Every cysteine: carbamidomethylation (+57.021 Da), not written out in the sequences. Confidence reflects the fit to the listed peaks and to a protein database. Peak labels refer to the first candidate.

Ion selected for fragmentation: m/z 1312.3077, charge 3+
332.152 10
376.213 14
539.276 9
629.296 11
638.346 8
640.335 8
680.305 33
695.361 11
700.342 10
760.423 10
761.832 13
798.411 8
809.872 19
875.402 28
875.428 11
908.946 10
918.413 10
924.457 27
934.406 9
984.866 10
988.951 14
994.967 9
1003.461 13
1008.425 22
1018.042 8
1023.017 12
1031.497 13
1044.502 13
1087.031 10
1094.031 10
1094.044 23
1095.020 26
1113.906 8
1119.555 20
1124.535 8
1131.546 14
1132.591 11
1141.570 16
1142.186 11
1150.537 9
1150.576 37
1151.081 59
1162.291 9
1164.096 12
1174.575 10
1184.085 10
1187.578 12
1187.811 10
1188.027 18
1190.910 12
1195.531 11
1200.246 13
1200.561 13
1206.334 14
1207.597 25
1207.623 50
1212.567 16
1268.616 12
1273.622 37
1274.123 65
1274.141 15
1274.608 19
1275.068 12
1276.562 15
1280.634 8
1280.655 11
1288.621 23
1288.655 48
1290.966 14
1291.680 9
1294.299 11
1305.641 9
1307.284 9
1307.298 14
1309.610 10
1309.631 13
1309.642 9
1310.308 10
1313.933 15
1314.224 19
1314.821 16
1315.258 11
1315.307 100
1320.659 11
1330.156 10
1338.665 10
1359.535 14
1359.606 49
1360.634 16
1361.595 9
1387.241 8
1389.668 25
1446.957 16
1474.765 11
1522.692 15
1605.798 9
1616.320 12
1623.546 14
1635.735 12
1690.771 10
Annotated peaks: 376.21 y3 +QTK, 539.28 y4 +Y, 640.34 y5 +T, 1359.61 y11, 680.31 y11^2, 1522.69 y12 +Y, 761.83 y12^2, 1635.74 y13 +I, 924.46 y15^2 +VI, 1174.58 y20^2, 1273.62 y22^2 +PT, 1330.16 y23^2 +L, 1276.56 b10, 1389.67 b11 +L, 908.95 b15^2, 994.97 b17^2 +DG, 1044.50 b18^2 +V, 1094.03 b19^2 +V, 1150.58 b20^2 +I, 1288.66 b22^2 +IY, 809.87 y13-17^2, 1141.57 b20-18^2, 1151.08 b20^2 isotope, 1274.12 y22^2 isotope
Peptide call: EVHYVYEDQLLPTTQDGVVIIYPDQYESTYQTK 85%
Modifications: none
Mass error: +4.5 ppm
Share of listed intensity explained: 34%
Bonds covered: 13 of 32
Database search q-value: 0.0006
Taxon: Candidatus Lokiarchaeum
Order taken from the database: E1-L10, P12-T13, T14-Q15, D16-G17, P23-S28, Q31-K33

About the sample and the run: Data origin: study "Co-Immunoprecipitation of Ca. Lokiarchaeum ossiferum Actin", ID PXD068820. The sample comes from Candidatus Lokiarchaeum ossiferum. The study asks which proteins interact with the archaeal actin homologue (Lokiactin) in the Asgard archaeon Candidatus Lokiarchaeum ossiferum, as part of work on actin-dependent protrusion dynamics and crawling motility. Formaldehyde-crosslinked enrichment cultures were lysed, and Lokiactin complexes were immunoprecipitated with an anti-Lokiactin antibody, with IgG beads as the negative control, in replicate pull-downs. Recorded for this sample: material: formaldehyde-crosslinked cell lysate; treatment: anti-Lokiactin antibody pull-down; extract: immunoprecipitation, on-bead digest. Peptides were generated by digestion with trypsin. Mass spectrometer used: timsTOF HT.